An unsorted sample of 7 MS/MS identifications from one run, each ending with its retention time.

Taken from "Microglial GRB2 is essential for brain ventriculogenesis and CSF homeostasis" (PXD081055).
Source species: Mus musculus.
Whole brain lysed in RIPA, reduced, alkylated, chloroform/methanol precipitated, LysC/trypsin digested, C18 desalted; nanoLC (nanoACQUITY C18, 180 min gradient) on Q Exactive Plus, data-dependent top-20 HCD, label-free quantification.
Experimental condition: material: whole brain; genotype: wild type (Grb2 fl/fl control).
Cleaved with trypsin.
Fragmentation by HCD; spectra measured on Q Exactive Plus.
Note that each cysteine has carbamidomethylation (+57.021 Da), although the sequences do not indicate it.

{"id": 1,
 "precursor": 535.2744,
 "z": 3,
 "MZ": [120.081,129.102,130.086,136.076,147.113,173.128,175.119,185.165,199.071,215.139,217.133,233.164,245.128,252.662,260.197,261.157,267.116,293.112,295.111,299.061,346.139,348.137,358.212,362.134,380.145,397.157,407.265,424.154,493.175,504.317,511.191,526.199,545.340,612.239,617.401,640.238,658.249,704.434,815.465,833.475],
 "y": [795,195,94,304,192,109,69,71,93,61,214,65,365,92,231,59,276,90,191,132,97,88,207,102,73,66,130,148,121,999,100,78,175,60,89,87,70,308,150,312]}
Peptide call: MYESFIESLPFLK, probability 0.99
Marked peaks:
147.11  y1
260.20  y2
407.27  y3
504.32  y4
252.66  y4(2+)
617.40  y5
704.43  y6
833.48  y7
295.11  b2
424.15  b3
511.19  b4
658.25  b5
129.10  y1-H2O
130.09  y1-NH3
815.47  y7-H2O
493.18  b4-H2O
640.24  b5-H2O
267.12  a2
217.13  int PF-CO
233.16  int FI-CO
245.13  int PF
261.16  int FI
293.11  int YE
358.21  int LPF
362.13  int YES-H2O
380.15  int YES
120.08  imm. F
136.08  imm. Y
Elution time: 159.3 minutes

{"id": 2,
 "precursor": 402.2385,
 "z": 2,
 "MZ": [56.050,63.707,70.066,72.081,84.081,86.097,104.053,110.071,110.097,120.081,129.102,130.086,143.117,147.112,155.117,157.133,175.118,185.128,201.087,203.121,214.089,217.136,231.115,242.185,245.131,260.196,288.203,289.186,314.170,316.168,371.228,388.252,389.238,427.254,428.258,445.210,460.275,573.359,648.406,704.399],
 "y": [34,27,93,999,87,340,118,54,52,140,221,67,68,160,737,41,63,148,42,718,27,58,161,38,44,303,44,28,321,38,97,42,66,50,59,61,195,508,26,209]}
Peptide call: VMLAELK, probability 0.99
Marked peaks:
147.11  y1
260.20  y2
389.24  y3
460.28  y4
573.36  y5
704.40  y6
231.12  b2
129.10  y1-H2O
130.09  y1-NH3
242.19  y2-H2O
371.23  y3-H2O
203.12  a2
157.13  int LA-CO
185.13  int LA
201.09  int AE
217.14  int ML-CO
245.13  int ML
314.17  int LAE
316.17  int MLA
427.25  int LAEL
445.21  int MLAE
72.08  imm. V
84.08  imm. K-NH3
86.10  imm. L/I
104.05  imm. M
Elution time: 65.3 minutes

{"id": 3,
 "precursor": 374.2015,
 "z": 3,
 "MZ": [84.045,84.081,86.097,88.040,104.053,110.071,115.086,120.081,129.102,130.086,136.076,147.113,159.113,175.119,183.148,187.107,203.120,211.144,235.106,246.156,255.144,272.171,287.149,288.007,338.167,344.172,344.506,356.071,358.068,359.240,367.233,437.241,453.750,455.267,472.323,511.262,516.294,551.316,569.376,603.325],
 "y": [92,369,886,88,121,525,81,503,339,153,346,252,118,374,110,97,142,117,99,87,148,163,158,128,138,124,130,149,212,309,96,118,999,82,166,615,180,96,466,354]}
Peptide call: VDFRPSFPR, probability 0.99
Marked peaks:
175.12  y1
272.17  y2
603.33  y5
453.75  y7(2+)
511.26  y8(2+)
255.14  y2-NH3
187.11  a2
88.04  imm. D
120.08  imm. F
Elution time: 73.8 minutes

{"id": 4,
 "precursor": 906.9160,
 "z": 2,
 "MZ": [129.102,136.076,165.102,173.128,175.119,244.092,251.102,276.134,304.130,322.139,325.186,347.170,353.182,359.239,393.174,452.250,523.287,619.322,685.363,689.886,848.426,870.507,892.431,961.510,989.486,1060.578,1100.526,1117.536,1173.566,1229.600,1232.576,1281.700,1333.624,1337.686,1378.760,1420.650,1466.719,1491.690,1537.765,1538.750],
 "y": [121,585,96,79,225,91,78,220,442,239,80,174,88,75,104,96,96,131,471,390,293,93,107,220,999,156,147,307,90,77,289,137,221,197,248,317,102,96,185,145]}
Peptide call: ASYASTDQPSWMELAR, probability 0.99
Marked peaks:
175.12  y1
359.24  y3
619.32  y5
892.43  y7
989.49  y8
1117.54  y9
1232.58  y10
1333.62  y11
1420.65  y12
1491.69  y13
322.14  b3
393.17  b4
1100.53  y9-NH3
304.13  b3-H2O
244.09  int DQ
251.10  int SY
136.08  imm. Y
Elution time: 107.0 minutes

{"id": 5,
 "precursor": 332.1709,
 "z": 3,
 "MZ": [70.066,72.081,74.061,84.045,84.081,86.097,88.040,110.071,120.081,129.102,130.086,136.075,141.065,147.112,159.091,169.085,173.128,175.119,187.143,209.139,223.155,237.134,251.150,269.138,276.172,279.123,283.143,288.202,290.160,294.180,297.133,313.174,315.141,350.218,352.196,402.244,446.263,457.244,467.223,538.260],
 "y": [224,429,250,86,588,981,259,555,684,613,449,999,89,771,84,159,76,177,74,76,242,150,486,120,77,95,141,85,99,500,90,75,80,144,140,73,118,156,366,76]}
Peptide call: HLTDAYFK, probability 0.99
Marked peaks:
147.11  y1
74.06  y1(2+)
294.18  y2
457.24  y3
251.15  b2
352.20  b3
467.22  b4
538.26  b5
129.10  y1-H2O
130.09  y1-NH3
276.17  y2-H2O
223.16  a2
84.08  imm. K-NH3
86.10  imm. L/I
88.04  imm. D
110.07  imm. H
120.08  imm. F
136.08  imm. Y
Elution time: 49.4 minutes

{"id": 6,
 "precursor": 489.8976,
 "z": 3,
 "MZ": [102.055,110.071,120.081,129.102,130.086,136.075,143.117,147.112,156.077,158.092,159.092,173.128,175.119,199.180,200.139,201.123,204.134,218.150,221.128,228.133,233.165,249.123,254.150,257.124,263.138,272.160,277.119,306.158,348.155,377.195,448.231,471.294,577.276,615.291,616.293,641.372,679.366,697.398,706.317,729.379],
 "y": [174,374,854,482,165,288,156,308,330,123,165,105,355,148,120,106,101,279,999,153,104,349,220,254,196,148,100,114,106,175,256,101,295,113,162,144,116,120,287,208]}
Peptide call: FEAAETLEEAAMR, probability 0.99
Marked peaks:
175.12  y1
306.16  y2
377.20  y3
448.23  y4
577.28  y5
706.32  y6
277.12  b2
348.16  b3
158.09  y1-NH3
249.12  a2
102.06  imm. E
120.08  imm. F
Elution time: 99.3 minutes

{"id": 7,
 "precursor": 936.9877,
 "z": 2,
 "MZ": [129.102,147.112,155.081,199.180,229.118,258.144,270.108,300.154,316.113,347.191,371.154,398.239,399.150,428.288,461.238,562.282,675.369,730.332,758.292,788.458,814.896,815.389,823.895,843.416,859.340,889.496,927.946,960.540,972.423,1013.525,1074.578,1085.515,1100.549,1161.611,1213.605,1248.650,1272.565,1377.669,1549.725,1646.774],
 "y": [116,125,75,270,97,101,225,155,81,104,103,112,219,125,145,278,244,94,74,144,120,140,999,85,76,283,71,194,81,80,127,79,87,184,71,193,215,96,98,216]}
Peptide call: IIPGDESSNATLLTNAEK, probability 0.90
Marked peaks:
147.11  y1
347.19  y3
461.24  y4
562.28  y5
675.37  y6
788.46  y7
889.50  y8
960.54  y9
1074.58  y10
1161.61  y11
1248.65  y12
1377.67  y13
1549.73  y15
1646.77  y16
823.90  y16(2+)
1085.52  b11
129.10  y1-H2O
258.14  y2-H2O
814.90  y16-H2O(2+)
815.39  y16-NH3(2+)
199.18  a2
155.08  int PG
270.11  int PGD
399.15  int PGDE
Elution time: 82.2 minutes